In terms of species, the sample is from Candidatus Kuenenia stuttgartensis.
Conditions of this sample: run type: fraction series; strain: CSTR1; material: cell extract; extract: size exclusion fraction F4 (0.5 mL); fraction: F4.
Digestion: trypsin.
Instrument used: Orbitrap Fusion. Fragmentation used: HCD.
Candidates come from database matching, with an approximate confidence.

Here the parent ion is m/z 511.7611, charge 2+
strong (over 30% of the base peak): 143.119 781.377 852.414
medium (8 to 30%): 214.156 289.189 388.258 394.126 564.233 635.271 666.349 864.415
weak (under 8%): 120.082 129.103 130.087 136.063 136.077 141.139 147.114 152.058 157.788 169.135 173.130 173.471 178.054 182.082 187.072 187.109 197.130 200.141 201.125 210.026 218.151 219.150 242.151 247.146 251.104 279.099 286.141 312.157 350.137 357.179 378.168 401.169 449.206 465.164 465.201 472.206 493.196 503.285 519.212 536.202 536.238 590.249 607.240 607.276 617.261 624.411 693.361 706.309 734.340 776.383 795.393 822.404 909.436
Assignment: [Carbamidomethyl]-IADYDVAAK
How sure: 70%
Could also be: other, 30%
Neutral mass: 1021.508 Da
Annotated peaks: 129.103 = y1-H2O; 130.087 = y1-NH3; 136.077 = immonium Y; 143.119 = a1; 147.114 = y1; 187.072 = int(AD); 200.141 = y2-H2O; 201.125 = y2-NH3; 214.156 = a2; 218.151 = y2; 242.151 = b2; 251.104 = int(DY-CO); 279.099 = int(DY); 286.141 = int(DVA); 289.189 = y3; 350.137 = int(ADY); 357.179 = b3; 378.168 = int(YDV); 388.258 = y4; 394.126 = int(DYD); 449.206 = int(YDVA); 465.164 = int(ADYD); 493.196 = int(DYDV); 503.285 = y5; 607.276 = a5; 617.261 = b5-H2O; 635.271 = b5; 666.349 = y6; 734.340 = b6; 781.377 = y7; 852.414 = y8